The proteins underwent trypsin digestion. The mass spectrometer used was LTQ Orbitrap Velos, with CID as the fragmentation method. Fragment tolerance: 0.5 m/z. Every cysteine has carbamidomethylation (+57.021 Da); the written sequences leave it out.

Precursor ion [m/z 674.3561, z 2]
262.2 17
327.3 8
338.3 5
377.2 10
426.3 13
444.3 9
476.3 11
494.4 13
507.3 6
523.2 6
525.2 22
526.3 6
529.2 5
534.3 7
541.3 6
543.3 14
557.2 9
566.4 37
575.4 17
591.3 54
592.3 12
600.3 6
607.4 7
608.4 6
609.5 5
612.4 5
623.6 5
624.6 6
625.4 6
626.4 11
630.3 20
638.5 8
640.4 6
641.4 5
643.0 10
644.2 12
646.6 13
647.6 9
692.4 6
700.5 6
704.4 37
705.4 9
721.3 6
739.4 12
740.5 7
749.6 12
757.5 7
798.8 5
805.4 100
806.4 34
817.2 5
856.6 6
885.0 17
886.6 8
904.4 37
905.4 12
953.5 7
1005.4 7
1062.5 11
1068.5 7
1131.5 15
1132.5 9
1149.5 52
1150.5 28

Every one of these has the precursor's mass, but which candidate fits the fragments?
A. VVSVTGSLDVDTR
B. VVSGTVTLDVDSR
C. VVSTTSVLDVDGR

B
Tally of matched b and y ions: 7 for A, 16 for B and 4 for C.

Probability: 0.99
Fragment annotation:
805.4 → y7
591.3 → y5
1149.5 → y11
904.4 → y8
704.4 → y6
566.4 → y11-H2O 2+
806.4 → y7 iso1
1150.5 → y11 iso1
525.2 → b6-H2O
262.2 → y2
575.4 → y11 2+
1131.5 → y11-H2O
543.3 → b6
426.3 → b5-H2O
592.3 → y5 iso1
644.2 → b7
739.4 → b8-H2O
905.4 → y8 iso1
1062.5 → y10
626.4 → b7-H2O
476.3 → y4
377.2 → y3
444.3 → b5
705.4 → y6 iso1
1068.5 → b11-H2O
757.5 → b8
953.5 → b10-H2O
740.5 → b8-H2O iso1
1005.4 → y9